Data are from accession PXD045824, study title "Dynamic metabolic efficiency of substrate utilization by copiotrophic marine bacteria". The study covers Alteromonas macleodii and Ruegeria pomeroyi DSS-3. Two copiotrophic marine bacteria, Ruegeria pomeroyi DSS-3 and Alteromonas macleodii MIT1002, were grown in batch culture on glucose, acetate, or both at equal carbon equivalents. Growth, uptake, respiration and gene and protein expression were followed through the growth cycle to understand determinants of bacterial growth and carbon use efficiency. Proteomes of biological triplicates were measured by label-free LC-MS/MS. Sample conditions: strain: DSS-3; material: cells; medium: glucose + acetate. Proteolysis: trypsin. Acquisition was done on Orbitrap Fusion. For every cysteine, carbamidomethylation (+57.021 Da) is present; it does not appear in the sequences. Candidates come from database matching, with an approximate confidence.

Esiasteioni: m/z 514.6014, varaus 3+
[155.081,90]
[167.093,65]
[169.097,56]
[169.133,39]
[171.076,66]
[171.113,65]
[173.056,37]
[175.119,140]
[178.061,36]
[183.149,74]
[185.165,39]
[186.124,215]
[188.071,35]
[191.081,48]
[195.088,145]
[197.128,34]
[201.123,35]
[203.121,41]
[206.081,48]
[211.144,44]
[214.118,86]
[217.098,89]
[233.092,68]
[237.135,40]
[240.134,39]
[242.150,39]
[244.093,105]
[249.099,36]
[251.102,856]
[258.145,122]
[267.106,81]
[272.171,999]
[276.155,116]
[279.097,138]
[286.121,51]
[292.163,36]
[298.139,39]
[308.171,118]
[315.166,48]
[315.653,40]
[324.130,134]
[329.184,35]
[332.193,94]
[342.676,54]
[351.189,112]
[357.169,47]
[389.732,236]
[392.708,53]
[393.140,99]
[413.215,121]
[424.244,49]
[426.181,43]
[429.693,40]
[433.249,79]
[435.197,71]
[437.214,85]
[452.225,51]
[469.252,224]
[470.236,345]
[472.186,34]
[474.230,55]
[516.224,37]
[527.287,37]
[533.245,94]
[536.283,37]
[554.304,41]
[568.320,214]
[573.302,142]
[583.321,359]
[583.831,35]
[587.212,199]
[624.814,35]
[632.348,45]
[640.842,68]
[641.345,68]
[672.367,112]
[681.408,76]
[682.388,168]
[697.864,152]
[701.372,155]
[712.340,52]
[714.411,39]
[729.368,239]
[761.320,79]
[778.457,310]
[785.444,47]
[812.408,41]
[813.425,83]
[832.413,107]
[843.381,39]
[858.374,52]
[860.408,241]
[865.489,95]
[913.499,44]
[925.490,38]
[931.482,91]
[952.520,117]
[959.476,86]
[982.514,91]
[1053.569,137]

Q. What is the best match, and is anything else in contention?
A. FNDRPVMVIGHEK (99%)

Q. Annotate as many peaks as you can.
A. 258.145 y2-18; 276.155 y2; 292.163 y5^2; 308.171 IGH internal; 315.653 b5^2; 324.130 GHE internal; 413.215 y3; 437.214 IGHE internal; 452.225 y4-18; 470.236 y4; 516.224 b4-17; 533.245 b4; 583.321 y5; 624.814 b11-18^2; 640.842 y11^2; 641.345 y11^2 M+1; 682.388 y6; 697.864 y12^2; 701.372 a6; 712.340 b6-17; 729.368 b6; 813.425 y7; 832.413 a7; 843.381 b7-17; 860.408 b7; 931.482 a8; 959.476 b8
Probably co-isolated: DYNVTSSPIVHNAK, 3+, precursor 515.59. Ions: 279.097 b2; 332.193 y3; 393.140 b3; 469.252 y4; 568.320 y5; 681.408 y6; 778.457 y7; 865.489 y8; 952.520 y9; 1053.569 y10